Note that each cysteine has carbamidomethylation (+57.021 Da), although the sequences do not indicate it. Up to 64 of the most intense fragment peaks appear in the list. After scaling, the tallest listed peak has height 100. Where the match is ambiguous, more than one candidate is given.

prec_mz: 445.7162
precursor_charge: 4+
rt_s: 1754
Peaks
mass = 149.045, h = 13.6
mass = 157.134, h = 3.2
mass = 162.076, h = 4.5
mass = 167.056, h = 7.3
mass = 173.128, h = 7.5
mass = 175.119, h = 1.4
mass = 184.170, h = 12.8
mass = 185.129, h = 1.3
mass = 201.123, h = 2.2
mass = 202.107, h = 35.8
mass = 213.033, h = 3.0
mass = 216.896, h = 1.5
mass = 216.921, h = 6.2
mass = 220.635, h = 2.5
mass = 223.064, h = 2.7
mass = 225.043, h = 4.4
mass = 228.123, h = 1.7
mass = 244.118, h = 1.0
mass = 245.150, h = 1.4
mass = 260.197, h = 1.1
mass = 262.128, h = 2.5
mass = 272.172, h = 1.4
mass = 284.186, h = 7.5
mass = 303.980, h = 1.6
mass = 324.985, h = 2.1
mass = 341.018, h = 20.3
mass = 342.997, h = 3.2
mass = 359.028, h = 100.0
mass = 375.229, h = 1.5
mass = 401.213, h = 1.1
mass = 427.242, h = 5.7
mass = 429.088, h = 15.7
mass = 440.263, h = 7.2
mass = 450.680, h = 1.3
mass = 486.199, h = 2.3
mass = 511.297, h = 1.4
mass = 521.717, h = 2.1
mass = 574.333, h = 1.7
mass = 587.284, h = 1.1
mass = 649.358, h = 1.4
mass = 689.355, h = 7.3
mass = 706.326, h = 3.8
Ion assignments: [(440.263, "y4"), (220.635, "y4++"), (262.128, "b3-H2O"), (486.199, "b10++"), (521.717, "b11++"), (175.119, "y1"), (272.172, "y2"), (511.297, "y5"), (450.680, "b9++")]
Match: AAHDTDM[Oxidation]AAAAAGVAPAPR - very likely, 90%
Modifications: oxidation on M7
Elemental formula: C73H118N24O26S
Monoisotopic mass: 1778.8370 Da
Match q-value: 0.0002
Protein: Guanine nucleotide-binding protein G(I)/G(S)/G(T) subunit beta-3b isoform X1 (gnb3b, A0AC58HXX6)
Organism: Danio rerio

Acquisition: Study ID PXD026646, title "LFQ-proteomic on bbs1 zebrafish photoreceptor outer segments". Sample organism: Danio rerio. The sample: material: photoreceptor outer segments (retina); genotype: bbs1 knockout; time: adult, 5 months; extract: sucrose gradient enriched outer segments. Cleaved with trypsin. Spectra were acquired by HCD fragmentation; the instrument was Q Exactive HF.